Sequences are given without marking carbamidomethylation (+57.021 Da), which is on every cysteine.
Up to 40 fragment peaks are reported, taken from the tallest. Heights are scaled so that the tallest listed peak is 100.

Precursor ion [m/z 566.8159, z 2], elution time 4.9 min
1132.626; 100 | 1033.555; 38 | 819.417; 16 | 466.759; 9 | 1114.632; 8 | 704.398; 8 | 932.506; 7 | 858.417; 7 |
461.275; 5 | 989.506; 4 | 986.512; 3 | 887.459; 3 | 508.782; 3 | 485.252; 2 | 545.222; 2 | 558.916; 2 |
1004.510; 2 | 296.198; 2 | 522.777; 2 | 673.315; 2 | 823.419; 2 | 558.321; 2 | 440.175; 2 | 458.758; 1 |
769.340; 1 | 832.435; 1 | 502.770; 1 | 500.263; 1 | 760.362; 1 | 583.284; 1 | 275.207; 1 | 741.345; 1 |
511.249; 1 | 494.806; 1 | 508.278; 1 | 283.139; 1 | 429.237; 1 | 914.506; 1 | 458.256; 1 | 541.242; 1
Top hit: VTIDKDGEKK
How sure: very strong, 99%
Mods: none; Formula: C48H85N13O18; Mass error: +3.3 ppm; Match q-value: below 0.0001; Observed mass: 1131.617 Da; Stretches of unproven order: K5-D6, G7-E8
Ion assignments: y2 at 275.21, b3-18 at 296.20, b4 at 429.24, y4 at 461.28, y8^2 at 466.76, b9-17^2 at 485.25, y9-18^2 at 508.28, y6 at 704.40, y7 at 819.42, b8 at 858.42, y8-18 at 914.51, y8 at 932.51, b9 at 986.51, y9 at 1033.56, parent at 1132.63

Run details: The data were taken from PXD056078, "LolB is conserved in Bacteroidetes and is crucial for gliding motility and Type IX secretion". This one is from Flavobacterium johnsoniae. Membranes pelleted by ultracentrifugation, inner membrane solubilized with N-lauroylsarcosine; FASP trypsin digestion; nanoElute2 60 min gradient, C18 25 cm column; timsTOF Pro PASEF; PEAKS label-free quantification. The digest was prepared with trypsin. Spectra from timsTOF Pro.